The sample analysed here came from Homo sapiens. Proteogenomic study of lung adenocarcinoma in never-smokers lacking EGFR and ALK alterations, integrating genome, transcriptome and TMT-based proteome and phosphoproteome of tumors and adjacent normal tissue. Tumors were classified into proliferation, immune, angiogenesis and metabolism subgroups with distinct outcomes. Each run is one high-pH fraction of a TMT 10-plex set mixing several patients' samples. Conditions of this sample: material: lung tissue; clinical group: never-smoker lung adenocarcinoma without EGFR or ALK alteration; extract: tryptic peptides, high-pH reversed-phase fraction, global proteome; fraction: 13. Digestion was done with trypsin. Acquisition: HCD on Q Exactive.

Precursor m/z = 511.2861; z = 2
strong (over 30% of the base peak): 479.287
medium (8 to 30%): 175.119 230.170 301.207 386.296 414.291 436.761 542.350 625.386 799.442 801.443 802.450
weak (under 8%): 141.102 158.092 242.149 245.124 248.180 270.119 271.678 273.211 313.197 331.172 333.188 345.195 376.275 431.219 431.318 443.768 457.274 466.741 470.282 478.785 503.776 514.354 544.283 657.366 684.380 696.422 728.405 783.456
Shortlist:
* (+229.16)-AIQM(+15.99)ASR, 95%
Molecular formula: C39[13C]4H77N12[15N]O13S
Calculated monoisotopic mass: 1020.5589 Da
Precursor mass error: -1.2 ppm
Matched intensity: 69%
Species: Homo sapiens
Measured neutral mass: 1020.558 Da
Order taken from the database: A5-S6
Peak labels:
175.119 → y1
333.188 → y3
301.207 → b1
414.291 → b2
542.350 → b3
158.092 → y1-NH3
245.124 → y2-NH3
544.283 → y5-CH4SO
657.366 → y6-CH4SO
625.386 → b4-CH4SO
696.422 → b5-CH4SO
783.456 → b6-CH4SO
273.211 → a1
386.296 → a2
514.354 → a3
479.287 → parent-CH4SO^2
230.170 → cleaved tag